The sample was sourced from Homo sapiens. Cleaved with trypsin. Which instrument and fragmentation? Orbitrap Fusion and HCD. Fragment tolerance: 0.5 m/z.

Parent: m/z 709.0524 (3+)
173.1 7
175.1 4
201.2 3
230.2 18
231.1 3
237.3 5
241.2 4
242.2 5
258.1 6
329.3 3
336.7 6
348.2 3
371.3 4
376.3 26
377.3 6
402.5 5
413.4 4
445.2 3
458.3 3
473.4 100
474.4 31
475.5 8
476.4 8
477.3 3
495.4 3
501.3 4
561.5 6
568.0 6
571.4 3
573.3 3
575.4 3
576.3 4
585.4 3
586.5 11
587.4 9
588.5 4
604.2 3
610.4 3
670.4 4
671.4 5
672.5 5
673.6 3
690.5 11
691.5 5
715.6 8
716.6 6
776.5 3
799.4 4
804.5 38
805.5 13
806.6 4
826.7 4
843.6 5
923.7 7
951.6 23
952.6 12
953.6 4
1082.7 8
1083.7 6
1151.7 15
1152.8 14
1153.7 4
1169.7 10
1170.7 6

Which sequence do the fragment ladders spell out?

The precursor, m/z 709.0524 with charge state 3+, has neutral mass 2124.135 Da.

The y series is read from the C-terminus and starts from water plus a proton (19.018):
y1 376.3: +357.3 = K(+229.16)
y2 473.4: +97.1 = P
y3 586.5: +113.1 = L/I
y4 715.6: +129.1 = E
y5 843.6: +128.0 = Q
The whole peptide (MH+) lies 1281.5 above the last y ion, matching a gap (residues unknown)

The b ions, taken from the N-terminus, build up from a proton (1.007):
b 561.5: +560.5 = a gap (residues unknown)
b 690.5: +129.0 = E
b 804.5: +114.0 = N
b 951.6: +147.1 = F
b 1082.7: +131.1 = M
b 1169.7: +87.0 = S

Between the cleavages of b 1169.7 and y 843.6, by the precursor mass: 112.8 = L/I

Combined: [560.5]ENFMSLQELPK(+229.16). These steps give only the mass of each gap. Mass does not tell L from I, so L stands for either.

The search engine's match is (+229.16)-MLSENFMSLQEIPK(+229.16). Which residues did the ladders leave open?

560.5 = (+229.16)-MLS (calculated 560.320)
Peptide mass: 2124.136 Da (calculated).

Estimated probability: 99%
Fragment assignments: 376.3 is y1, 473.4 is y2, 237.3 is y2^2, 586.5 is y3, 715.6 is y4, 843.6 is y5, 561.5 is b3, 690.5 is b4, 804.5 is b5, 951.6 is b6, 1082.7 is b7, 1169.7 is b8, 585.4 is b8^2, 672.5 is b4-H2O, 1151.7 is b8-H2O, 377.3 is y1 13C, 691.5 is b4 13C, 805.5 is b5 13C, 952.6 is b6 13C, 1083.7 is b7 13C, 1170.7 is b8 13C